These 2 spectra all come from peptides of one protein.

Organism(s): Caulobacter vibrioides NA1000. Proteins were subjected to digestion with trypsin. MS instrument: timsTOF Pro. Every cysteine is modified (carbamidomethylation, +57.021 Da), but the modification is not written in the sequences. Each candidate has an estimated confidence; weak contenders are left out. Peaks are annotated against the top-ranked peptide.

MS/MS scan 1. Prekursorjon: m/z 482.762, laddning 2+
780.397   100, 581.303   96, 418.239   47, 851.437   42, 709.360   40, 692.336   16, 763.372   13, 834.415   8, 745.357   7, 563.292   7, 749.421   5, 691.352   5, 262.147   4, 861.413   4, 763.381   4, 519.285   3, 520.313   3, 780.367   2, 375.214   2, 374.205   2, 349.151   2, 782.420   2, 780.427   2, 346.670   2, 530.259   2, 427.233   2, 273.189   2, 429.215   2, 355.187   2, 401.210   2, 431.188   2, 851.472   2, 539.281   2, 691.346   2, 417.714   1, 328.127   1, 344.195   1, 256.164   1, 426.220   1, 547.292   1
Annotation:
m/z 262.147: y(2)
m/z 418.239: y(4)
m/z 581.303: y(5)
m/z 709.360: y(6)
m/z 355.187: y(6)²⁺
m/z 780.397: y(7)
m/z 851.437: y(8)
m/z 426.220: y(8)²⁺
m/z 256.164: b(3)
m/z 547.292: b(5)
m/z 344.195: y(3)-NH3
m/z 401.210: y(4)-NH3
m/z 563.292: y(5)-H2O
m/z 691.352: y(6)-H2O
m/z 692.336: y(6)-NH3
m/z 346.670: y(6)-NH3²⁺
m/z 763.372: y(7)-NH3
m/z 834.415: y(8)-NH3
m/z 530.259: b(5)-NH3
m/z 349.151: int QYG
Suggested sequence: LAAQYGVSR
Certainty: almost certain, 99%

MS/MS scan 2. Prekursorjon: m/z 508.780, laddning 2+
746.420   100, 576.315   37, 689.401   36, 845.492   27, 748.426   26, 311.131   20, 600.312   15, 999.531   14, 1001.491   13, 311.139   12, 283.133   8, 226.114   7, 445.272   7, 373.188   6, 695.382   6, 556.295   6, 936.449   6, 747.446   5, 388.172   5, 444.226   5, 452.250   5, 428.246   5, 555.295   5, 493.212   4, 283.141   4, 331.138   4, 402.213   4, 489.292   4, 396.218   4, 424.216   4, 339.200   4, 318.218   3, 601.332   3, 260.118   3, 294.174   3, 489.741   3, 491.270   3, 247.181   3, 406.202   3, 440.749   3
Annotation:
m/z 445.272: y(4)
m/z 576.315: y(5)
m/z 689.401: y(6)
m/z 746.420: y(7)
m/z 845.492: y(8)
m/z 428.246: y(4)-NH3
m/z 311.139: b(4)-NH3
m/z 424.216: b(5)-NH3
m/z 373.188: int LMQ
m/z 444.226: int LMQA
Suggested sequence: GNVGLMQAVK
Certainty: almost certain, 99%

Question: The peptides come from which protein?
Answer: RNA polymerase sigma factor RpoH (rpoH, B8H3C3).

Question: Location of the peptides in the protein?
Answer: GNVGLMQAVK (81-90), LAAQYGVSR (257-265).

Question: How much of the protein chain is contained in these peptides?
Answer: The sequence coverage is 19 of 295 residues, equal to 6%.